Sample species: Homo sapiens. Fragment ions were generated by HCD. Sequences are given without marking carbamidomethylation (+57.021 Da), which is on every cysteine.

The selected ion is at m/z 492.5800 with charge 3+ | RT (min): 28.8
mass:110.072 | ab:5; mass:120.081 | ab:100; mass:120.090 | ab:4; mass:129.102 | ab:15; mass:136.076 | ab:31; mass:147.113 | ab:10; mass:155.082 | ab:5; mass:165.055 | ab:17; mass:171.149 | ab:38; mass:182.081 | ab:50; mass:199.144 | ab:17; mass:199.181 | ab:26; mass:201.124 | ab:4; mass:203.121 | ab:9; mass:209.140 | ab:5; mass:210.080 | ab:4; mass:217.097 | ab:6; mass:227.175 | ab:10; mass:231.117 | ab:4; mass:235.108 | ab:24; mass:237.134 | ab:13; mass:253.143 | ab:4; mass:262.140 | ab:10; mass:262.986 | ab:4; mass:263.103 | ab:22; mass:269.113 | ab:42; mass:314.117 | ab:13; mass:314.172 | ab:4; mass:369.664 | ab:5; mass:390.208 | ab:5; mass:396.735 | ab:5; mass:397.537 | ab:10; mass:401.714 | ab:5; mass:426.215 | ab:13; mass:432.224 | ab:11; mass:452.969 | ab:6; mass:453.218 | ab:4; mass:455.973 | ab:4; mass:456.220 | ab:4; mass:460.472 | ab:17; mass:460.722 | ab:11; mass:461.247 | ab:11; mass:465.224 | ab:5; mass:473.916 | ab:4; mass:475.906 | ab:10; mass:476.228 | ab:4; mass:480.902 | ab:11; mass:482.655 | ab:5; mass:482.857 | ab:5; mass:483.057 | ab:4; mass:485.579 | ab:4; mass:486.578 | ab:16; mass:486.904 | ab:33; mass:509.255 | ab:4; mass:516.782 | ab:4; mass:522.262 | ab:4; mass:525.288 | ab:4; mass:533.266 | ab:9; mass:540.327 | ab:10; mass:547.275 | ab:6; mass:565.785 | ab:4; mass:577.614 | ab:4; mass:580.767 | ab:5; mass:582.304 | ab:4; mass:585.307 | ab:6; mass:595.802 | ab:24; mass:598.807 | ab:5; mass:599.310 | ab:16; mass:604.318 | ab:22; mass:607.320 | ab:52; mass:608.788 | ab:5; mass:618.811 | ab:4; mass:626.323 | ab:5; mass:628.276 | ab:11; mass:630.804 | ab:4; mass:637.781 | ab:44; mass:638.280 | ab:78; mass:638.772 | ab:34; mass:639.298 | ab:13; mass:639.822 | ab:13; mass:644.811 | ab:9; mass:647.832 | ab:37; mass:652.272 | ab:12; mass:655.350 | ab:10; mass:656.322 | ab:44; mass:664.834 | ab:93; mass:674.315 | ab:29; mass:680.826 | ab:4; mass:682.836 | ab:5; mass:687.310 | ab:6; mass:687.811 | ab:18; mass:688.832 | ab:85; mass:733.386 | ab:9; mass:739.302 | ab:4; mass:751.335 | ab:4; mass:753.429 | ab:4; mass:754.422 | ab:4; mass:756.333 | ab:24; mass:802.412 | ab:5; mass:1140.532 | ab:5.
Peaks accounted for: 120.081 -> imm. F, 136.076 -> imm. Y, 182.081 -> y1, 235.108 -> a2, 263.103 -> b2, 269.113 -> y2, 401.714 -> b7^2+, 476.228 -> b4, 486.578 -> precursor-18^3+, 486.904 -> precursor-17^3+, 595.802 -> b11-17^2+, 598.807 -> y11-17^2+, 604.318 -> b11^2+, 607.320 -> y11^2+, 647.832 -> b12^2+, 664.834 -> y12^2+
Best hit: FDGRPTKPPPNSY
Estimated confidence: confident
Modifications: none | Error: -1.6 ppm | Bond coverage: 6 of 12 | Taxon: Homo sapiens | Measured neutral mass: 1474.718 Da